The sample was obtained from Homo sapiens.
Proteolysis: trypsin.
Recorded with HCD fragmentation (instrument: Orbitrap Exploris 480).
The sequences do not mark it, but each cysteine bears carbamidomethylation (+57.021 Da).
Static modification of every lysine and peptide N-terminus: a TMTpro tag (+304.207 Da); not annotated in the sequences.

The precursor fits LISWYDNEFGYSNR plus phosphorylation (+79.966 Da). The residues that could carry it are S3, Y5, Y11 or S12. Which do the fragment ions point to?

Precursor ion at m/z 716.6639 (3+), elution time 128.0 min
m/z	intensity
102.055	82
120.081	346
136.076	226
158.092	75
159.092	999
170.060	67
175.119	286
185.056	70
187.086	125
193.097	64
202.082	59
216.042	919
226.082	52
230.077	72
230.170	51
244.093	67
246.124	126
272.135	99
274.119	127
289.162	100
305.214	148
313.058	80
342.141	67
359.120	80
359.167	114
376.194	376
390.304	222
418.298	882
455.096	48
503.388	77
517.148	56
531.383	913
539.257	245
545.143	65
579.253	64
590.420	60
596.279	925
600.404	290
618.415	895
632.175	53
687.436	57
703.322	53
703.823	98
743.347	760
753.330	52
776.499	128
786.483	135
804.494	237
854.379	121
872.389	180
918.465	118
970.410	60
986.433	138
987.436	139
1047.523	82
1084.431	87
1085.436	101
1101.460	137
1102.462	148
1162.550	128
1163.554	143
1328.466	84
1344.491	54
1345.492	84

Localization to Y5 is in line with b3 at 618.415, b4 at 804.494 and y10 at 1344.491; localization to S3 is not. A modification at Y5 accounts for y4 at 539.257, y5 at 596.279 and y6 at 743.347, whereas one at Y11 does not. On the basis of y3 at 376.194, y5 at 596.279 and y6 at 743.347, the site that fits is Y5, not S12. The peptide is LISWY(ph)DNEFGYSNR; the site is Y5.

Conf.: near certain
Ions assigned: 159.09 is imm(W); 596.28 is y5; 216.04 is imm(Y(ph)); 531.38 is b2; 618.42 is b3; 418.30 is b1; 743.35 is y6; 376.19 is y3; 120.08 is imm(F); 600.40 is b3-18; 175.12 is y1; 539.26 is y4; 804.49 is b4; 136.08 is imm(Y); 390.30 is a1; 872.39 is y7; 305.21 is tag ion; 1102.46 is y9 isotope; 1163.55 is b6 isotope; 987.44 is y8 isotope; 986.43 is y8; 1101.46 is y9; 786.48 is b4-18; 776.50 is a4; 1162.55 is b6; 274.12 is internal SW; 246.12 is internal SW-28; 854.38 is y7-18; 359.17 is y3-17; 1085.44 is y9-17 isotope; 289.16 is y2; 272.14 is y2-17; 1084.43 is y9-17; 1345.49 is y10 isotope; 102.06 is imm(E); 1047.52 is b5; 359.12 is internal DNE; 503.39 is a2; 158.09 is y1-17; 230.08 is internal DN; 244.09 is internal NE; 545.14 is internal WY(ph)D; 579.25 is y5-17; 590.42 is a3; 202.08 is internal SN; 517.15 is internal SWY(ph); 1344.49 is y10; 632.18 is internal SWY(ph)D; 226.08 is internal NE-18